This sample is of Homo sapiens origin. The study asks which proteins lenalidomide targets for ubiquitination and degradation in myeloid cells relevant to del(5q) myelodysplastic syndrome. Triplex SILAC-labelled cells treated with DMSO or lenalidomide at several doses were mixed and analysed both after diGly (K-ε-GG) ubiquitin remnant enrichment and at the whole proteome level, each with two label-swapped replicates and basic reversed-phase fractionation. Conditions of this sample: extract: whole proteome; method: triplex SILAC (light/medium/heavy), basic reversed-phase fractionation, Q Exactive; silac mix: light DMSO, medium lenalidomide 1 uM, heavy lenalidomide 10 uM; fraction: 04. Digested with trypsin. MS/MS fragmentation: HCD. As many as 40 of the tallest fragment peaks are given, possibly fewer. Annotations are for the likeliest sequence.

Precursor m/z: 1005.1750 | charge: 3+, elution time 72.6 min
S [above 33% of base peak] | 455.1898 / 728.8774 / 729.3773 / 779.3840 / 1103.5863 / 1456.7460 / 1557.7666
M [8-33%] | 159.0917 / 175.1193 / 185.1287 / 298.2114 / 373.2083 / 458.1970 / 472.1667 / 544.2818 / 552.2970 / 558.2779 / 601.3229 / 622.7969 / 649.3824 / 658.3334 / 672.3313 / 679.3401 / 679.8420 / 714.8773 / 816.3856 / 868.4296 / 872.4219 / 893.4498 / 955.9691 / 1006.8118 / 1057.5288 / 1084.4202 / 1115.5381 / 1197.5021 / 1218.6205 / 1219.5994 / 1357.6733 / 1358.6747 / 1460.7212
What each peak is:
  175.12 y1 +R
  649.38 y5
  893.45 y7 +ED
  1103.59 y9 +PL
  552.30 y9++
  1218.62 y10 +D
  1460.72 y13 +GNA
  1557.77 y14 +P
  779.38 y14++
  458.20 b4
  816.39 b7 +TKE
  558.28 b9++ +WL
  1357.67 b11 +IE
  679.34 b11++
  1456.75 b12 +V
  728.88 b12++
  955.97 b17++
  455.19 internal PGNAD
  159.09 imm. W
  679.84 b11++ isotope
  729.38 b12++ isotope
  1358.67 b11 isotope
Candidate sequences:
#1 ARDDTKEWLIEVPGNADPLEDQFAKR | 90%
PTMs: none; Error: +3.0 ppm; Share of listed intensity explained: 70%; Bond coverage: 11 of 25; Protein: Ribosome biogenesis regulatory protein homolog (RRS1, Q15050); Taxon: Homo sapiens; Measured neutral mass: 3012.503 Da